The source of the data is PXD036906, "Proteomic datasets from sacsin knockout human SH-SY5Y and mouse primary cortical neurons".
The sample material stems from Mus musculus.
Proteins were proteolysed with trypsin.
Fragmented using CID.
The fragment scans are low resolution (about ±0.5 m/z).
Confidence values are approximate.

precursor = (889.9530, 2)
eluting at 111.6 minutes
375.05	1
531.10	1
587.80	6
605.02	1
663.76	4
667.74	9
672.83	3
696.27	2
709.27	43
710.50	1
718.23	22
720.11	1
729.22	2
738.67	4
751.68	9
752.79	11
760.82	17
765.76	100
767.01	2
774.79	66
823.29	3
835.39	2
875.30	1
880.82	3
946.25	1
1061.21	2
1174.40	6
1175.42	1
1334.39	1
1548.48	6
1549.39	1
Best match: [TMT6plex]-LFTFHADIC[Carbamidomethyl]TLPD
Chance of being right: 0.99
Alternatives: none
PTMs: a TMT 6/10/11-plex tag on the N-terminus and carbamidomethylation on C9
Formula: C79[13C]4H124N17[15N]O23S
Monoisotopic mass: 1777.8912 Da
Precursor mass error: +0.1 ppm
Share of listed intensity explained: 82%
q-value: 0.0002
Termini: one end was not made by the enzyme
Annotated peaks: 587.80 = b8 2+; 605.02 = y5; 667.74 = b9 2+; 709.27 = b10-H2O 2+; 718.23 = y6; 765.76 = b11-H2O 2+; 774.79 = b11 2+; 823.29 = b12 2+; 875.30 = b5; 880.82 = p-H2O 2+; 946.25 = b6; 1061.21 = b7; 1174.40 = b8; 1175.42 = b8 13C; 1334.39 = b9; 1548.48 = b11; 1549.39 = b11 13C